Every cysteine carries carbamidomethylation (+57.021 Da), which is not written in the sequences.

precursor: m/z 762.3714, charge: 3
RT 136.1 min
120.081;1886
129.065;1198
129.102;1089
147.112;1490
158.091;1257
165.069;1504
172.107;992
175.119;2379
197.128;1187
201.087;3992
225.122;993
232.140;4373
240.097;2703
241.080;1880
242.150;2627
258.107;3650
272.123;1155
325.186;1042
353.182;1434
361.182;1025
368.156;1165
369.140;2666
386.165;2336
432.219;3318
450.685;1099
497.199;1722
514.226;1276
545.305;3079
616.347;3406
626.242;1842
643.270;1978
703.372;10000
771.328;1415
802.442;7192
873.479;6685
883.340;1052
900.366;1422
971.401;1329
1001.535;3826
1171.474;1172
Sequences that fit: {"QEQQEQEAAELQAVSAIAEGR": "99%"}
PTMs: none
Molecular formula: C93H153N29O38
Theoretical neutral mass: 2284.0931 Da
Precursor mass error: -0.3 ppm
Observed mass: 2284.092 Da
Residues the ladder does not order: Q1-E2, A9-E10
Interpreted peaks:
  703.372 y7
  802.442 y8
  873.479 y9
  232.140 y2
  201.087 EA internal
  1001.535 y10
  258.107 b2
  616.347 y6
  432.219 y4
  545.305 y5
  240.097 b2-18
  369.140 b3-17
  242.150 LQ internal
  175.119 y1
  386.165 b3
  643.270 b5
  241.080 b2-17
  626.242 b5-17
  497.199 b4-17
  900.366 b7
  771.328 b6
  971.401 b8
  514.226 b4
  158.091 y1-17
  1171.474 b10
  368.156 b3-18
  272.123 EAA internal
  883.340 b7-17
  361.182 y3

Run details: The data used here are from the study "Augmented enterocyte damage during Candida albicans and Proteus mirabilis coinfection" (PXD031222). Species listed for the study: Candida albicans and Proteus mirabilis HI4320. Conditions of this sample: strain: HI4320; medium: KBM cell culture medium; treatment: none (unconditioned medium); time: 5 h. enzyme=trypsin. Acquisition instrument: Q Exactive HF.